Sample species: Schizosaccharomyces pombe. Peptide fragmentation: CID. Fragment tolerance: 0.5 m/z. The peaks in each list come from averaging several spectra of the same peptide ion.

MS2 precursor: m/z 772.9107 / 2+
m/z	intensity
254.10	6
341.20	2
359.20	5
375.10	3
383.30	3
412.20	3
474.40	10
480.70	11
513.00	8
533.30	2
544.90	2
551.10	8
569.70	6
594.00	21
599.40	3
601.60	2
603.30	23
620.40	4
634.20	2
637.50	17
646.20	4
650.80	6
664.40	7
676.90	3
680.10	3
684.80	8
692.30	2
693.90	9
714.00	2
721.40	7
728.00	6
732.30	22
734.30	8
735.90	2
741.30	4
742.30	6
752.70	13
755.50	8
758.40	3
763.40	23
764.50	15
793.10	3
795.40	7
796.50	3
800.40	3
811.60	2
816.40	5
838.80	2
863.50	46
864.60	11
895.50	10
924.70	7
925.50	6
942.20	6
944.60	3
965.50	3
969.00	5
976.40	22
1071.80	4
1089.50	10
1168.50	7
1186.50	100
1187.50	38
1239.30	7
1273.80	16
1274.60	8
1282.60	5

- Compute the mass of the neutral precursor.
  It comes to 1543.807 Da, via (m/z − 1.00728) × 2.

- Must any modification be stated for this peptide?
  No, none to report.

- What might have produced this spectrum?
  1. ASISPIIMEEWLR (confidence 99%)

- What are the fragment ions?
  y3 474.40 | y4 603.30 | y5 732.30 | y6 863.50 | y7 976.40 | y8 1089.50 | y9 1186.50 | y9 2+ 594.00 | y10 1273.80 | y10 2+ 637.50 | y11 2+ 693.90 | b4 359.20 | y9-H2O 1168.50 | y11-H2O 2+ 684.80 | b3-H2O 254.10 | b4-H2O 341.20 | b7-H2O 664.40 | b8-H2O 795.40 | b8-H2O isotope 796.50 | y6 isotope 864.60 | y9 isotope 1187.50

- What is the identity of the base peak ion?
  The identity of the m/z 1186.50 peak is y9: the last 9 residues (PIIMEEWLR), charge 1+.